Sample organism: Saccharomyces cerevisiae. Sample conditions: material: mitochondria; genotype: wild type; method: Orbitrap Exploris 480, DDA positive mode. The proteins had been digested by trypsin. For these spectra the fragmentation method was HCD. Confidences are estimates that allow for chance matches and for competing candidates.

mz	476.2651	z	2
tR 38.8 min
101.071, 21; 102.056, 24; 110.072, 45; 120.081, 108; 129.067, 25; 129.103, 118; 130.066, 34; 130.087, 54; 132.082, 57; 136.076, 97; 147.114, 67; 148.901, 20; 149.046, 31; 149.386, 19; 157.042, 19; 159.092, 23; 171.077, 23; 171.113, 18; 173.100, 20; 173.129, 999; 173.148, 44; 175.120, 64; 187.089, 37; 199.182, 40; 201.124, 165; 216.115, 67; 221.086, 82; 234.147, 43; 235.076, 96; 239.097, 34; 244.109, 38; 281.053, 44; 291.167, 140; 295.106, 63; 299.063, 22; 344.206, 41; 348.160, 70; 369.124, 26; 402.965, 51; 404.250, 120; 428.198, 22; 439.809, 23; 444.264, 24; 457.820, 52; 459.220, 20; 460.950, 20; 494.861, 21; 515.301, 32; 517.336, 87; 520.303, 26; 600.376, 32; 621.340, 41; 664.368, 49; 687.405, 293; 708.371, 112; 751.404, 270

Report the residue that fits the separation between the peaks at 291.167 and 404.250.
The difference is 113.083, which corresponds to leucine or isoleucine (L/I), residue mass 113.084.

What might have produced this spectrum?
SLSM[+15.9949]ILGSK
P(correct): 0.99

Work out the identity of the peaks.
a2 (173.129) | y7-CH4SO (687.405) | y7 (751.404) | b2 (201.124) | y3 (291.167) | y4 (404.250) | y1-H2O (129.103) | internal-SM[+15.9949] (235.076) | y5 (517.336) | internal-LSM[+15.9949] (348.160) | y1 (147.114) | y1-NH3 (130.087) | y6 (664.368) | y2 (234.147) | y6-CH4SO (600.376) | parent-CH4SO(2+) (444.264) | internal-LG (171.113)

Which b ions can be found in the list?
b2.

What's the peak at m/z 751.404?
For m/z 751.404, the assignment is y7: the last 7 residues (SMILGSK), charge 1+.